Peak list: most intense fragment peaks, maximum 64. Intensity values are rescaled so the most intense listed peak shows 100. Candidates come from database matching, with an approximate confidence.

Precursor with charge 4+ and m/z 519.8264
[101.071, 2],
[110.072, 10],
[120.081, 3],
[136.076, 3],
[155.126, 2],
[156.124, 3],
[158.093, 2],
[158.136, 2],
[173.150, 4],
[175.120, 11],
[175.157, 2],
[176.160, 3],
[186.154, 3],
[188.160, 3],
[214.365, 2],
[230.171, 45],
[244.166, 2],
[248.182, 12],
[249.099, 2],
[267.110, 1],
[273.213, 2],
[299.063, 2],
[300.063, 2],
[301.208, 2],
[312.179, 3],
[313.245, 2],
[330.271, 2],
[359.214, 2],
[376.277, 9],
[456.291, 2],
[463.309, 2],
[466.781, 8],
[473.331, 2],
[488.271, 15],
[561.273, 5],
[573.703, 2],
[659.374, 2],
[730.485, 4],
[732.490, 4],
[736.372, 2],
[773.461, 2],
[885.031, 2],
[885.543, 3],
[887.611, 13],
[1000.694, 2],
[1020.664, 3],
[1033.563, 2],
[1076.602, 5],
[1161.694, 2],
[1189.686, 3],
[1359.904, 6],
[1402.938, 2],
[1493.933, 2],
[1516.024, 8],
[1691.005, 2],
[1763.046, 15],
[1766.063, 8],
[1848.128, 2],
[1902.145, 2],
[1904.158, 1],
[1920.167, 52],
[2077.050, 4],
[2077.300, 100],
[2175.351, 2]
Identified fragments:
  376.28 y1 +K[TMT6plex]
  887.61 y4 +PGK[TMT6plex]
  1000.69 y5 +I
  1516.02 y8 +ASK[TMT6plex]
  359.21 b1 +[TMT6plex]-E
  561.27 b3 +SD
  1076.60 b6 +ASK[TMT6plex]
  1189.69 b7 +I
  1161.69 a7
  230.17 tag ion
Top hit: [TMT6plex]-ESDASK[TMT6plex]IPGK[TMT6plex]K[TMT6plex]
Match confidence: 90%
Modifications: a TMT 6/10/11-plex tag on the N-terminus, a TMT 6/10/11-plex tag on K6, a TMT 6/10/11-plex tag on K10 and a TMT 6/10/11-plex tag on K11
Formula: C81[13C]16H166N18[15N]4O26
Calculated monoisotopic mass: 2075.2762 Da
Bonds covered: 5 of 10
Protein match: Kinectin (KTN1, Q86UP2)
Organism: Homo sapiens
Order taken from the database: S2-D3, A4-K6, P8-K10

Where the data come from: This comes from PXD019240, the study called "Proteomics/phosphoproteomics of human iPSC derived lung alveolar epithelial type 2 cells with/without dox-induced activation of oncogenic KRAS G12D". organism=Homo sapiens. The sample: strain: iPSC line with NKX2-1 GFP and SFTPC tdTomato reporters; material: iPSC-derived alveolar epithelial type 2 cells; genotype: doxycycline-inducible KRAS G12D in AAVS1; extract: whole proteome; tmt mix: doxycycline vs vehicle. Digestion: trypsin. The mass spectrometer used for acquisition was Q Exactive HF-X. Peaks come from MaxQuant's processed lists, in which most multiply charged fragments are given as 1+.